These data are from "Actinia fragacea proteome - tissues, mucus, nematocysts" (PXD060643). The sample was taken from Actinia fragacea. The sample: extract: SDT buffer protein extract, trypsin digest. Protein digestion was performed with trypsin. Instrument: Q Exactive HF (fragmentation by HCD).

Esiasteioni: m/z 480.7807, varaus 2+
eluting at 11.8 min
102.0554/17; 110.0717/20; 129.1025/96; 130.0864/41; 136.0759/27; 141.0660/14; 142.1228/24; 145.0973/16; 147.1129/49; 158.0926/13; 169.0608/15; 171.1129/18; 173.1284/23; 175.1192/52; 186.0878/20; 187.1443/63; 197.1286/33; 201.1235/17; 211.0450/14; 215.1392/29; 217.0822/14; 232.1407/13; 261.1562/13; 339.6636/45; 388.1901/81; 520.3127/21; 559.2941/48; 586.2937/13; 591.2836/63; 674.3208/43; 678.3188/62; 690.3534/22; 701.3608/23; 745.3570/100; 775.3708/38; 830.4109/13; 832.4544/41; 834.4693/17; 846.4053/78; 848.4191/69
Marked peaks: y1 (147.11), y4 (520.31), y7 (832.45), b6 (701.36), y1-H2O (129.10), y1-NH3 (130.09), immonium Y (136.08)
Candidate peptides:
1. KPNTPYIK (confidence 0.85)
Chemical formula: C45H73N11O12; Bonds covered: 4 of 7; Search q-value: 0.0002; Order not shown by the fragments: P2-T4, P5-Y6